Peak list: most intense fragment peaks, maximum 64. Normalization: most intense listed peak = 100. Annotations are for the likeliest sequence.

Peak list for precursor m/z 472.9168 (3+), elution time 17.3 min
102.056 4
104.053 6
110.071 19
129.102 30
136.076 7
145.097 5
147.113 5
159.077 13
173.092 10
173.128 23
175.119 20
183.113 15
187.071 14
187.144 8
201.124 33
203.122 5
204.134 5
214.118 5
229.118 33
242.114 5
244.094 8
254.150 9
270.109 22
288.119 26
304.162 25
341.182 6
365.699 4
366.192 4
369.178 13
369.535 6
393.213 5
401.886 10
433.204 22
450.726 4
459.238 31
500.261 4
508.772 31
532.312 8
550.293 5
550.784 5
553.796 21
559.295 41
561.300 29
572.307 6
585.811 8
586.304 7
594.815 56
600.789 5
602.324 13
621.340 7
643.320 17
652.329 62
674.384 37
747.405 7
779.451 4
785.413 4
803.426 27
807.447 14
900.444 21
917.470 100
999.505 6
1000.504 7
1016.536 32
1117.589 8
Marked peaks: 102.056 immonium E, 145.097 internal AT-CO, 159.077 internal DA-CO, 173.092 internal AT, 175.119 y1, 187.071 internal DA, 201.124 a2, 214.118 internal VN, 229.118 b2, 244.094 internal NE, 270.109 internal DAT-H2O, 288.119 internal DAT, 304.162 y2, 393.213 y6-H2O 2+, 433.204 y3, 450.726 y7-NH3 2+, 459.238 y7 2+, 500.261 y8-NH3 2+, 508.772 y8 2+, 550.293 y9-H2O 2+, 550.784 y9-NH3 2+, 559.295 y9 2+, 561.300 y4, 585.811 y10-H2O 2+, 586.304 y10-NH3 2+, 594.815 y10 2+, 643.320 y11-H2O 2+, 652.329 y11 2+, 674.384 y5, 785.413 y6-H2O, 803.426 y6, 900.444 y7-NH3, 917.470 y7, 999.505 y8-NH3, 1000.504 y8-NH3 isotope, 1016.536 y8, 1117.589 y9
Peptide: IDATVNELKEER (very strong)
PTMs: none
Molecular formula: C59H101N17O23
Intensity explained: 75%
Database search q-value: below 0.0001
Organism: Akkermansia muciniphila
Measured neutral mass: 1415.729 Da

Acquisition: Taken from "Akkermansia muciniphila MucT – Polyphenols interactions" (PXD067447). The biological material was derived from Akkermansia muciniphila ATCC BAA-835. The sample: strain: MucT (ATCC BAA-835); material: cells; medium: basal medium; treatment: vehicle control; time: 12 h. Digestion: trypsin. MS instrument: Orbitrap Exploris 480 | fragmentation: HCD.